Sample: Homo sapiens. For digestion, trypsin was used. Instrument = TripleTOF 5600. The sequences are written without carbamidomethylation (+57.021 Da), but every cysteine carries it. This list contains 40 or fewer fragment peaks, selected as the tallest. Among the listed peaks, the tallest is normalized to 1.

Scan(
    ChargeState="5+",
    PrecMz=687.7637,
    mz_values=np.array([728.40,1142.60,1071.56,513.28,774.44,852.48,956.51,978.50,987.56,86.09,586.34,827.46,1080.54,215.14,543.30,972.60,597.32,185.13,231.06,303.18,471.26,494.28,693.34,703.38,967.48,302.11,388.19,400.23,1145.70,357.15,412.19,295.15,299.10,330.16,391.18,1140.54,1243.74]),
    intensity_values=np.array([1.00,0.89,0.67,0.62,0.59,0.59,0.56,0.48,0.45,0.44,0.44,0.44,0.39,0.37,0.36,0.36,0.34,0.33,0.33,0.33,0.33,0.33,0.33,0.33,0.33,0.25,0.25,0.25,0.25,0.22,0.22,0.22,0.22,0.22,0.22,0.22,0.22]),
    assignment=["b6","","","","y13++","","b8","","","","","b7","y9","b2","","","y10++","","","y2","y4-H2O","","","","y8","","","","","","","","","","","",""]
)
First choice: TLRVEEVEDAISQTSQTLQLLIEHDPVSQR
Confidence in the match: fairly high, 90%
Modified residues: none
Elemental formula: C146H244N42O53
Monoisotopic mass: 3433.7689 Da
Share of listed intensity explained: 32%
Bond coverage: 9 of 29
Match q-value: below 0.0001
Source protein: LIM domain kinase 2 (LIMK2, P53671)
Position in protein: 214-243
Protein's organism: Homo sapiens
Order taken from the database: T1-L2, R3-E6, D9-T17, L18-L20, E23-S28, Q29-R30